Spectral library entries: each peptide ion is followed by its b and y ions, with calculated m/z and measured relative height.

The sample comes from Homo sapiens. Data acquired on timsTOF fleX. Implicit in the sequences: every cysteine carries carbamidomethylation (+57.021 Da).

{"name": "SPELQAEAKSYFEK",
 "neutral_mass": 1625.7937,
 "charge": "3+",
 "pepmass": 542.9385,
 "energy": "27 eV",
 "mz": [314.135, 401.211, 427.219, 536.769, 586.287, 600.798, 626.314, 657.340, 673.319, 676.330, 721.862, 755.357, 770.388, 801.414, 872.451, 954.489, 1072.531, 1200.589],
 "intensity": [50.7, 78.7, 74.7, 60.6, 56.7, 38.0, 83.3, 32.7, 42.0, 58.0, 80.7, 100.0, 58.6, 38.0, 38.0, 48.0, 23.3, 36.7],
 "ion": ["b3", "y6^2", "b4", "y9^2", "y4", "y10^2", "b6", "y11^2", "y5", "b12^2", "y12^2", "b7", "y13^2", "y6", "y7", "b9", "y9", "y10"]}

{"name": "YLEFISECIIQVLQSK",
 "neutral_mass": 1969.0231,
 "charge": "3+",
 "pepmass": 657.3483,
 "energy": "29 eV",
 "mz": [234.145, 362.203, 406.197, 408.253, 464.795, 475.287, 544.810, 553.266, 574.356, 666.350, 702.414, 709.390, 753.382, 782.924, 815.499, 882.424, 928.583, 1042.455, 1088.613, 1155.539, 1217.656, 1268.623, 1304.688, 1396.682],
 "intensity": [11.5, 37.4, 100.0, 58.8, 47.8, 30.2, 30.8, 73.6, 48.9, 30.8, 83.5, 25.8, 43.4, 5.5, 70.3, 24.7, 30.8, 23.6, 7.1, 54.4, 20.3, 6.6, 29.7, 30.8],
 "ion": ["y2", "y3", "b3", "y7^2", "y8^2", "y4", "y9^2", "b4", "y5", "b5", "y6", "y12^2", "b6", "y13^2", "y7", "b7", "y8", "b8", "y9", "b9", "y10", "b10", "y11", "b11"]}

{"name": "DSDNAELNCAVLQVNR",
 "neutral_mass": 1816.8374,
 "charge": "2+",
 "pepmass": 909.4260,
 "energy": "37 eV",
 "mz": [388.230, 432.136, 503.173, 516.289, 629.373, 632.216, 728.441, 745.300, 799.478, 859.343, 959.509, 1019.373, 1073.552, 1090.411, 1186.636, 1189.479, 1302.563, 1430.622, 1529.690],
 "intensity": [72.9, 51.1, 70.7, 63.9, 100.0, 99.3, 60.9, 35.3, 41.4, 54.9, 52.6, 40.6, 44.4, 50.4, 33.1, 24.8, 27.8, 7.5, 30.1],
 "ion": ["y3", "b4", "b5", "y4", "y5", "b6", "y6", "b7", "y7", "b8", "y8", "b9", "y9", "b10", "y10", "b11", "b12", "b13", "b14"]}

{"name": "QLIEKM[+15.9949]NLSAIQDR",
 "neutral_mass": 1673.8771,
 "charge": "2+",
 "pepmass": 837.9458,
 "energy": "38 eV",
 "mz": [418.204, 602.326, 689.358, 802.442, 916.485, 1144.603, 1257.687],
 "intensity": [100.0, 96.1, 43.1, 38.5, 49.2, 43.1, 51.6],
 "ion": ["y3", "y5", "y6", "y7", "y8", "b10", "b11"]}

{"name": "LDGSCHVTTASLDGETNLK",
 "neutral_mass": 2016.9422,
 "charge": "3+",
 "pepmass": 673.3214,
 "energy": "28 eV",
 "mz": [388.693, 475.287, 486.216, 521.735, 524.269, 565.251, 604.330, 621.793, 661.352, 679.306, 772.338, 776.378, 870.377, 889.463, 895.423, 952.936, 971.425, 976.495, 1042.462, 1047.532, 1129.494, 1148.579, 1249.627],
 "intensity": [69.7, 32.6, 87.1, 48.5, 50.8, 100.0, 75.8, 47.0, 38.6, 68.2, 29.5, 71.2, 22.7, 7.6, 60.6, 43.2, 40.2, 51.5, 50.8, 48.5, 67.4, 16.7, 26.5],
 "ion": ["y7^2", "y4", "b9^2", "b10^2", "y10^2", "b11^2", "y5", "b12^2", "y6", "b13^2", "b15^2", "y7", "b8", "y8", "y17^2", "y18^2", "b9", "y9", "b10", "y10", "b11", "y11", "y12"]}

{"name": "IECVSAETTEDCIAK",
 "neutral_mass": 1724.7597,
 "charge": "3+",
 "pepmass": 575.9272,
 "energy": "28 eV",
 "mz": [403.165, 533.740, 589.265, 606.292, 660.302, 735.334, 789.345, 836.382, 937.430, 1137.509, 1395.540],
 "intensity": [16.0, 35.4, 42.0, 100.0, 18.8, 13.8, 42.5, 38.7, 32.6, 28.7, 30.9],
 "ion": ["b3", "y9^2", "b5", "y5", "b6", "y6", "b7", "y7", "y8", "y10", "b12"]}

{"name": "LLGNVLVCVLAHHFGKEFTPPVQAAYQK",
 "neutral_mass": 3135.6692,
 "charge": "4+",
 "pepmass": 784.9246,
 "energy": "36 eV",
 "mz": [284.197, 398.240, 438.235, 452.748, 497.308, 501.274, 509.272, 551.798, 580.309, 610.392, 708.367, 709.461, 782.412, 807.436, 904.489, 924.476, 968.560, 993.005, 1001.541, 1068.575, 1085.066, 1214.615, 1215.162, 1249.658, 1264.149],
 "intensity": [43.9, 58.0, 51.4, 70.1, 56.1, 96.2, 64.5, 84.1, 38.3, 38.3, 82.2, 40.2, 69.1, 34.6, 99.1, 93.5, 47.7, 100.0, 89.7, 86.9, 51.4, 84.1, 97.2, 9.3, 56.1],
 "ion": ["b3", "b4", "y3", "y8^2", "b5", "y9^2", "y4", "y10^2", "y5", "b6", "y6", "b7", "y14^2", "y7", "y8", "y16^2", "b9", "y17^2", "y9", "b19^2", "y19^2", "y21^2", "b22^2", "y11", "y22^2"]}

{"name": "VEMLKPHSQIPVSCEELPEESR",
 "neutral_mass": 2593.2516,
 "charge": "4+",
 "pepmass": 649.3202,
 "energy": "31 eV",
 "mz": [229.118, 262.151, 309.148, 360.159, 391.194, 473.243, 520.236, 525.774, 574.748, 582.316, 601.338, 617.289, 618.264, 630.842, 680.376, 723.892, 730.373, 803.908, 835.449, 859.416, 868.429, 932.950, 988.458, 989.492, 1050.540, 1148.489, 1163.624, 1359.745],
 "intensity": [8.0, 20.3, 23.1, 15.5, 7.8, 2.0, 12.4, 15.1, 16.3, 23.6, 8.5, 100.0, 21.5, 23.8, 41.0, 18.8, 13.7, 17.8, 4.1, 9.6, 23.4, 41.4, 13.3, 12.3, 18.5, 7.1, 12.4, 10.7],
 "ion": ["b2", "y2", "y5^2", "b3", "y3", "b4", "y4", "b9^2", "y9^2", "b10^2", "b5", "y5", "y10^2", "b11^2", "b12^2", "b13^2", "y6", "b14^2", "b7", "y7", "b15^2", "b16^2", "y8", "b17^2", "b9", "y9", "b10", "b12"]}